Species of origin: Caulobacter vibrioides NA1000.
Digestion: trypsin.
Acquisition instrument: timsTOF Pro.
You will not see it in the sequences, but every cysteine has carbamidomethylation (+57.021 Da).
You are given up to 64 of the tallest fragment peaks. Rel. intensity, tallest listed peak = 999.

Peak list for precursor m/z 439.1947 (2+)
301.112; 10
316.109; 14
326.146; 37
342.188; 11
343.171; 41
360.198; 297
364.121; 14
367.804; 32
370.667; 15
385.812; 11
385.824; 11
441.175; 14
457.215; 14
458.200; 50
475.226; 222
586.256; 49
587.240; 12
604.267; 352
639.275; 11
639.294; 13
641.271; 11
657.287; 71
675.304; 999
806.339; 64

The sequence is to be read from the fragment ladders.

The precursor is at m/z 439.1947, its charge is 2+, and its neutral mass is 876.375 Da.

The y series is read from the C-terminus and starts from water plus a proton (19.018):
y(n) 360.198: +341.180 = an unresolved gap
y(n) 475.226: +115.028 = D
y(n) 604.267: +129.041 = E
y(n) 675.304: +71.037 = A
y(n) 806.339: +131.035 = M
What remains between the final y ion and the whole peptide (MH+)? 71.04 = A

What the steps support is AMAED(341.180 Da); they leave the rest open.

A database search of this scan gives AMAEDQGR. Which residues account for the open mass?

341.180 Da is QGR, whose residues add up to 341.181.
Its calculated mass is 876.376 Da, and the precursor gives 876.375.

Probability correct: 0.99
Assignments:
301.112  int DQG
342.188  y3-18
343.171  y3-17
360.198  y3
457.215  y4-18
458.200  y4-17
475.226  y4
586.256  y5-18
587.240  y5-17
604.267  y5
657.287  y6-18
675.304  y6
806.339  y7